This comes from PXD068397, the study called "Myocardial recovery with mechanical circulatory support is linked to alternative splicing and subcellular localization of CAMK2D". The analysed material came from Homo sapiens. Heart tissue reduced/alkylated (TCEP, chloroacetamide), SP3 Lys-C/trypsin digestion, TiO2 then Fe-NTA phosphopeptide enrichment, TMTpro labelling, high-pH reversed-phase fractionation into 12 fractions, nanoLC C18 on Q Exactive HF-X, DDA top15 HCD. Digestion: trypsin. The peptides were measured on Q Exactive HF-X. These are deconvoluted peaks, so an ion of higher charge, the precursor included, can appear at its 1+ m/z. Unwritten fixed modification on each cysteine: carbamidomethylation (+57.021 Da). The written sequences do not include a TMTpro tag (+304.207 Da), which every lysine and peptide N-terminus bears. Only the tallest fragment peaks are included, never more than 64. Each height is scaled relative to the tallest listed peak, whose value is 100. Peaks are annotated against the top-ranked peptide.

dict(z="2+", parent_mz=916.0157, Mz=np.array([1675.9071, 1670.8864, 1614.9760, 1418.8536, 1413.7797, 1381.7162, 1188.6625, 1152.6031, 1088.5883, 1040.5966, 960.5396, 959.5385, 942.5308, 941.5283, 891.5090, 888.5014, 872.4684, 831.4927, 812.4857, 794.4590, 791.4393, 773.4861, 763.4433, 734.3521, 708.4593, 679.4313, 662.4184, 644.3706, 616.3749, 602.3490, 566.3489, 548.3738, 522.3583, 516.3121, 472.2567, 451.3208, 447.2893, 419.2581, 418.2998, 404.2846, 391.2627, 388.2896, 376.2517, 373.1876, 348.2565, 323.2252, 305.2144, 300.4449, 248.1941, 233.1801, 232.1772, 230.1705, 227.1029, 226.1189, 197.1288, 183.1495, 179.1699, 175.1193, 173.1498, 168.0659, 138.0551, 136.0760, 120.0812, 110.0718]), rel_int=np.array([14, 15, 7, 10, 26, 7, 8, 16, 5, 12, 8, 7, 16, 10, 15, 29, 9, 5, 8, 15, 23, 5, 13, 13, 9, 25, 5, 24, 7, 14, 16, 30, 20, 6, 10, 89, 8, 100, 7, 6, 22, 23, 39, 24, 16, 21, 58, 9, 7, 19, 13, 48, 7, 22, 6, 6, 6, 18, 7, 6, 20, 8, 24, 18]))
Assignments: 451.3208 [y1] | 566.3489 [y2] | 679.4313 [y3] | 794.4590 [y4] | 941.5283 [y5] | 1040.5966 [y6] | 419.2581 [b1] | 516.3121 [b2] | 644.3706 [b3] | 791.4393 [b4] | 1152.6031 [b7] | 391.2627 [a1] | 616.3749 [a3] | 763.4433 [a4] | 373.1876 [internal PQF] | 472.2567 [internal PQFV] | 734.3521 [internal PQFVFD] | 120.0812 [immonium F] | 305.2144 [tag ion]
Best candidate: NPQFVFDIDK
How sure: 99%
Other candidates: -
Mods: only the fixed ones
Formula: C73[13C]14H133N15[15N]4O23
Monoisotopic mass: 1830.0173 Da
Precursor mass error: -0.2 ppm
Explained intensity: 45%
Backbone bonds with an ion: 9 of 9
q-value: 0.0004
From protein: Plexin-D1 (PLXND1, Q9Y4D7)
Position in protein: 1778-1787
Order not shown by the fragments: none